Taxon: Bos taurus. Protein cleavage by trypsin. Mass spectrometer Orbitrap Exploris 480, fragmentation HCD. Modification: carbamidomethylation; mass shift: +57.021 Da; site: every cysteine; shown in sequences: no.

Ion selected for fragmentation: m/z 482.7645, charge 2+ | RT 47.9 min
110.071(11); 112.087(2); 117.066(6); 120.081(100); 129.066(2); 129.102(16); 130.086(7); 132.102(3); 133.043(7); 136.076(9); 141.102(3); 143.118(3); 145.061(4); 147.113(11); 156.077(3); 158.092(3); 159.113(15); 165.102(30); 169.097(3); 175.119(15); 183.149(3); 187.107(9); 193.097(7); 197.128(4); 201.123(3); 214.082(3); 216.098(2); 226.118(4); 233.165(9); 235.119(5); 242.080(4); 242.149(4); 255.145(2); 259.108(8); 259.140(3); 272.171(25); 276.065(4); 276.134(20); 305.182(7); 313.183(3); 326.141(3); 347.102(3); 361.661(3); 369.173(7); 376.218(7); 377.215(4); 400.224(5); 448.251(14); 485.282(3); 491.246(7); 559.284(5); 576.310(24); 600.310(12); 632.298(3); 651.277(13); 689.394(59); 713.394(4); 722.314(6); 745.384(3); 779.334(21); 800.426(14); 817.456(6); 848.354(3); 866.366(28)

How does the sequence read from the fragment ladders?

For the precursor at m/z 482.7645 in charge state 2+, the neutral mass is 963.514 Da.

The y series is read from the C-terminus and starts from water plus a proton (19.018):
y1 175.119: +156.101 = R
y3 377.215: +202.096 = possibly A + M, or T + T (order not shown)
y4 448.251: +71.036 = A
y5 576.310: +128.059 = Q
y6 689.394: +113.084 = L/I
y7 817.456: +128.062 = Q
Step from the final y ion to the whole peptide (MH+): 147.07 = F

Sequence with mass gaps: FQLQA[202.096]R. L is written for L/I.

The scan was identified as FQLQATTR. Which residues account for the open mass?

Gap 202.096 -> TT (202.095)
Calculated mass 963.514 Da; observed 963.514 Da.

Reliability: 99%
Annotation:
175.12	y1
377.22	y3
448.25	y4
576.31	y5
689.39	y6
817.46	y7
276.13	b2
158.09	y1-NH3
259.14	y2-NH3
559.28	y5-NH3
800.43	y7-NH3
400.22	y7-H2O++
259.11	b2-NH3
242.15	internal QL
112.09	R-NH3 immonium
120.08	F immonium